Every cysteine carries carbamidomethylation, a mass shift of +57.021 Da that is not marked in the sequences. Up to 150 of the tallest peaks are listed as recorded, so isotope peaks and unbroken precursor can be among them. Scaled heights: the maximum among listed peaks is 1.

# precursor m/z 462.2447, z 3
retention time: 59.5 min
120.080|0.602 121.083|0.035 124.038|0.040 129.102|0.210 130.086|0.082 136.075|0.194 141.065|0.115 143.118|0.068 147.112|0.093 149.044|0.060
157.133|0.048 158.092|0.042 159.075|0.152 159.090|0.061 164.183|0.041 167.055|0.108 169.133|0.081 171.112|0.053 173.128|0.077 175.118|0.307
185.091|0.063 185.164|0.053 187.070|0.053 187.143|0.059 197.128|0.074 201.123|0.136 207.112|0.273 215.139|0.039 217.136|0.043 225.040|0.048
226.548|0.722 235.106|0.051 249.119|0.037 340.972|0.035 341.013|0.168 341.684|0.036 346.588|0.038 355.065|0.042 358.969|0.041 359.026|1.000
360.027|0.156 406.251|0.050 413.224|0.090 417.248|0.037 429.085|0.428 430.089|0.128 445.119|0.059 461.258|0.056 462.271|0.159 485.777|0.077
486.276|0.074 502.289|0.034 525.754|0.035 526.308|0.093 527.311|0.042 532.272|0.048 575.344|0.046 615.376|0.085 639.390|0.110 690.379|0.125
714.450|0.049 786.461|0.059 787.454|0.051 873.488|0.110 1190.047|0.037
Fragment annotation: 175.118 -> y1 +R; 413.224 -> y3 +TH; 207.112 -> y3 2+; 526.308 -> y4 +I; 639.390 -> y5 +L; 786.461 -> y6 +F; 873.488 -> y7 +S; 485.777 -> y8 2+ +P; 187.070 -> b2 +GE; 158.092 -> y1-NH3; 159.075 -> a2; 120.080 -> immonium F; 121.083 -> immonium F M+1; 486.276 -> y8 2+ M+1; 527.311 -> y4 M+1
Potential peptides:
#1 GEIDPSFLITHR - firm, 99%
Modifications: none
Elemental formula: C62H97N17O19
Matched intensity: 27%
Neutral mass: 1383.712 Da
Order not shown by the fragments: G1-E2, I3-D4, T10-H11

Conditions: Experimental condition: material: tomb wall material. Enzyme used for proteolysis: trypsin. Setup: Orbitrap Exploris 480, HCD.